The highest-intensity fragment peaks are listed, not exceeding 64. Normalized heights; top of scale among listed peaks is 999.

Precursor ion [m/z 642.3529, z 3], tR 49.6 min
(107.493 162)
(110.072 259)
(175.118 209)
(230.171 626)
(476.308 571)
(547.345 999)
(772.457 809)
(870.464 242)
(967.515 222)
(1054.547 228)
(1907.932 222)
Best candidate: [+229.1629]-VFAPAGVSPTVMNLHR 0.90
PTMs: a TMT 6/10/11-plex tag on the N-terminus
Formula: C84[13C]4H142N23[15N]O22S
Backbone bonds with an ion: 7 of 15
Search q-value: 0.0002
Precursor neutral mass: 1924.037 Da
Stretches of unproven order: V1-F2, P4-G6, T10-H15
Matched peaks: y1+ 175.12, y7+ 870.46, y8+ 967.52, y9+ 1054.55, b2+ 476.31, b3+ 547.35, b6+ 772.46, H immonium 110.07, intact tag 230.17

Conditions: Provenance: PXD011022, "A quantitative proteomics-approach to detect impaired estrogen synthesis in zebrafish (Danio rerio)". Sample species: Danio rerio. Sample conditions: material: testis; time: 21 days exposure. enzyme=trypsin. MS instrument: Q Exactive.